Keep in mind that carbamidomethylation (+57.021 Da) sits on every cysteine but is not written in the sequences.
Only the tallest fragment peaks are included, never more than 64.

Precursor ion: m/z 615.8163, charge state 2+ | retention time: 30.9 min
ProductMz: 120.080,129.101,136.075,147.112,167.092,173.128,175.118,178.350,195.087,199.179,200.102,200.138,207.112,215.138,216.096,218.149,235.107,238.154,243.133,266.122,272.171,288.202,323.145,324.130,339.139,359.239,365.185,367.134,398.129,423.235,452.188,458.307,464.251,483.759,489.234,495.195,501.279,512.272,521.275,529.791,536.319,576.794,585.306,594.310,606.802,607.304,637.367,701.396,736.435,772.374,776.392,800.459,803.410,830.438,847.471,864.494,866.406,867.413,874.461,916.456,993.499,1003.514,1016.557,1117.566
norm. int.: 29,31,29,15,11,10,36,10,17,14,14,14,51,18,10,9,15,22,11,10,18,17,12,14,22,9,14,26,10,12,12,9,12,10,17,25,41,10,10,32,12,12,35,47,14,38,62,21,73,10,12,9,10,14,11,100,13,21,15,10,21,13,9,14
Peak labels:
y1 +R 175.118
y3 +FT 423.235
y4 +L 536.319
y5 +T 637.367
y6 +V 736.435
y7 +Q 864.494
y8(2+) +H 501.279
y9(2+) +G 529.791
b3 +(carb)-EGH 367.134
b4 +Q 495.195
y7-NH3 847.471
y9-NH3(2+) 521.275
a3 339.139
precursor-NH3(2+) 607.304
int GH-CO 167.092
int GH 195.087
int TL 215.138
int HQ 266.122
int GHQ 323.145
imm F 120.080
Peptide call: (carb)-EGHQVTLFTR
Confidence: 90%
PTMs: carbamylation on the N-terminus; Theoretical neutral mass: 1229.6153 Da; Precursor error: +2.2 ppm; Intensity explained: 46%; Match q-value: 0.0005; Neutral mass: 1229.618 Da; Stretches of unproven order: F8-T9

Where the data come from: The sample was taken from Arabidopsis thaliana. Recorded for this sample: material: whole seedlings; time: 11 days old. The digestion used trypsin. Spectra were recorded on Orbitrap Fusion Lumos using HCD fragmentation.